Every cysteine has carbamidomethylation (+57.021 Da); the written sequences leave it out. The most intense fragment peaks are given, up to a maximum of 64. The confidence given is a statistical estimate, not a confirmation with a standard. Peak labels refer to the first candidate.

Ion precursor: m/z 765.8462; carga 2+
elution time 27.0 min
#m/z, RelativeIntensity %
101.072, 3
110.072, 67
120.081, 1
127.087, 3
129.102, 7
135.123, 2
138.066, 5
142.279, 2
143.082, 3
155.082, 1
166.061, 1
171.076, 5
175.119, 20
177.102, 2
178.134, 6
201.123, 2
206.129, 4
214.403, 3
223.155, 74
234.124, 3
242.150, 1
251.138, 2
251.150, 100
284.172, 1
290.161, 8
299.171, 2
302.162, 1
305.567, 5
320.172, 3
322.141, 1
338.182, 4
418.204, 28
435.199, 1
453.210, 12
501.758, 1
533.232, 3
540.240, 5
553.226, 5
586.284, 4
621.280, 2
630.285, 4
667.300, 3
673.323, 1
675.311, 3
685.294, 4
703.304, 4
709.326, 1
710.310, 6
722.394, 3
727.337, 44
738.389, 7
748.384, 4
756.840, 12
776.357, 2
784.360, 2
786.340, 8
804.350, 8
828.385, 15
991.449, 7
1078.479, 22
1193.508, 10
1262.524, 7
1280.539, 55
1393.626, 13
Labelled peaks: 175.119 = y1; 418.204 = y3; 533.232 = y4; 630.285 = y5; 727.337 = y6; 828.385 = y7; 991.449 = y8; 1078.479 = y9; 1193.508 = y10; 1280.539 = y11; 1393.626 = y12; 251.150 = b2; 338.182 = b3; 453.210 = b4; 540.240 = b5; 703.304 = b6; 804.350 = b7; 621.280 = b11 2+; 709.326 = y6-H2O; 710.310 = y6-NH3; 1262.524 = y11-H2O; 320.172 = b3-H2O; 435.199 = b4-H2O; 685.294 = b6-H2O; 786.340 = b7-H2O; 223.155 = a2; 675.311 = a6; 776.357 = a7; 756.840 = parent-H2O 2+; 201.123 = LS internal; 553.226 = PPDQD internal; 101.072 = imm Q; 110.072 = imm H
Assignment: HLSDSYTPPDQDR
Certainty: very high
Mods: none | Molecular formula: C64H95N19O25 | Theoretical neutral mass: 1529.6746 Da | Intensity explained: 85% | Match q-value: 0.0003 | Protein's organism: Mus musculus | Precursor neutral mass: 1529.678 Da | Specificity: one end was not made by the enzyme

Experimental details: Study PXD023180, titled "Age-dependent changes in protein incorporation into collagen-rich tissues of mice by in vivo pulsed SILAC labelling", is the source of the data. Sample source (organism): Mus musculus. Experimental condition: treatment: pulsed SILAC heavy lysine diet. Protein digestion was performed with trypsin. The data were collected using HCD fragmentation.